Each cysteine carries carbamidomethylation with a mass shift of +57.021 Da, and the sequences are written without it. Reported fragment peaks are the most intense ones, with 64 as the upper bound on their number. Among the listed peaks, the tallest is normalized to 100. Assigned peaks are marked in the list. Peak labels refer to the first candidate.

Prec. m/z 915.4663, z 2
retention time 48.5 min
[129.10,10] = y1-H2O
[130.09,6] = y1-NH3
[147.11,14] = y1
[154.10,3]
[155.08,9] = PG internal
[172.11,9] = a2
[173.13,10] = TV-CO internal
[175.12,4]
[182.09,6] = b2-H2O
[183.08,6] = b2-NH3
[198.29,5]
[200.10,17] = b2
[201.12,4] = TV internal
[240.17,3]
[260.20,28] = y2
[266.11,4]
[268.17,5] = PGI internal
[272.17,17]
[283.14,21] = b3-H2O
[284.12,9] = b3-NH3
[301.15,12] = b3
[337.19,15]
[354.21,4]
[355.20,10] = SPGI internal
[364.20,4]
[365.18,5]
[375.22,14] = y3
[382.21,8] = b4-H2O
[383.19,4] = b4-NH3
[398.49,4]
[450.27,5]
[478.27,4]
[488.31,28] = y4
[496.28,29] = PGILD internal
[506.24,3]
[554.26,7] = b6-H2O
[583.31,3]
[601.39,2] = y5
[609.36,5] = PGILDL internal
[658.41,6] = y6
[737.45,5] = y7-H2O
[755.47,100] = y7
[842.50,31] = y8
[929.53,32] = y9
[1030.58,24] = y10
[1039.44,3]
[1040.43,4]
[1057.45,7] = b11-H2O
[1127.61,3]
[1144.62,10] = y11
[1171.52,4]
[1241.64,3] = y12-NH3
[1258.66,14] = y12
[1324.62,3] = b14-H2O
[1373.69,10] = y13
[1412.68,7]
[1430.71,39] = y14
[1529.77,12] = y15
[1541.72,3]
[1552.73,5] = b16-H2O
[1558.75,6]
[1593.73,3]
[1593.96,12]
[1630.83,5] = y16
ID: QATVGDNNTSSPGILDLK
Match probability: 0.99
Molecular formula: C76H128N22O30; Mass error: +0.8 ppm; Share of listed intensity explained: 82%; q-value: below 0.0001; From protein: ACB domain-containing protein (A0A5K4F4D1); Taxon: Schistosoma mansoni; Observed mass: 1828.918 Da; Order not shown by the fragments: Q1-A2

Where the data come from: The sample was taken from Schistosoma mansoni. The sample: material: esophageal fragment; time: adult, 45 days after mouse infection. Proteolysis: trypsin.